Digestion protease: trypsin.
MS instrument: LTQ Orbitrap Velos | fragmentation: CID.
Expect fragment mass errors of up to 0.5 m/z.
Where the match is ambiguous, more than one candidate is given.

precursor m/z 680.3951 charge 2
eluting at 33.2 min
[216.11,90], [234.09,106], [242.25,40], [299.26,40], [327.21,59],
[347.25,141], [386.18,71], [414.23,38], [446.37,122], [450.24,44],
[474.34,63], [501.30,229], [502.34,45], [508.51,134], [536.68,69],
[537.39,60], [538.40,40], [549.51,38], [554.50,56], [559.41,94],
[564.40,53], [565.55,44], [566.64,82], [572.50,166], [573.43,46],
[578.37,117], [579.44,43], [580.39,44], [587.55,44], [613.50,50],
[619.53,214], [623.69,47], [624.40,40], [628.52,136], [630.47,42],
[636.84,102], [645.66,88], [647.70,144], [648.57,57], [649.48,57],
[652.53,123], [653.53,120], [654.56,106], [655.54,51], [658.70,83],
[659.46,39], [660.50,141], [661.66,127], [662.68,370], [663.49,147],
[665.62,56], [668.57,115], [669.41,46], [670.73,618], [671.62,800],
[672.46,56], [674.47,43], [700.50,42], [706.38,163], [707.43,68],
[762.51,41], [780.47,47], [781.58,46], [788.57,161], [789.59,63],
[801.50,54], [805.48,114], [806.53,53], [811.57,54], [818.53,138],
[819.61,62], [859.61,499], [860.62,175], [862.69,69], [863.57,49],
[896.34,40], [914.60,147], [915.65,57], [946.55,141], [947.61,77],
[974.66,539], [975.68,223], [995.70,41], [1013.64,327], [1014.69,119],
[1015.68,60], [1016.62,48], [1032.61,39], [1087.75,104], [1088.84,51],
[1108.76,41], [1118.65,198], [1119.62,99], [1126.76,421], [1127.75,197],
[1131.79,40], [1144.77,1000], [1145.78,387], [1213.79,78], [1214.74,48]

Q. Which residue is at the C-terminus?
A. Lysine (K).

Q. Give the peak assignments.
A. [(234.09, "y2 +SK"), (347.25, "y3 +I"), (446.37, "y4 +V"), (559.41, "y5 +L"), (660.50, "y6 +T"), (788.57, "y7 +Q"), (859.61, "y8 +A"), (974.66, "y9 +D"), (1087.75, "y10 +L"), (1144.77, "y11 +G"), (216.11, "b2 +SK"), (501.30, "b5 +GLD"), (572.50, "b6 +A"), (700.50, "b7 +Q"), (801.50, "b8 +T"), (914.60, "b9 +L"), (1013.64, "b10 +V"), (1126.76, "b11 +I"), (1213.79, "b12 +S"), (995.70, "b10-H2O"), (1108.76, "b11-H2O"), (671.62, "p-H2O++"), (502.34, "b5 isotope"), (573.43, "b6 isotope"), (789.59, "y7 isotope"), (860.62, "y8 isotope"), (915.65, "b9 isotope"), (975.68, "y9 isotope"), (1014.69, "b10 isotope"), (1088.84, "y10 isotope"), (1145.78, "y11 isotope"), (1214.74, "b12 isotope")]

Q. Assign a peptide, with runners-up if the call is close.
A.
- SKGLDAQTLVISK (high, 99%)

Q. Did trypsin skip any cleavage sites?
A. Number missed: 1, directly after K2.

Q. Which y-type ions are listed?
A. y2, y3, y4, y5, y6, y7, y8, y9, y10 and y11.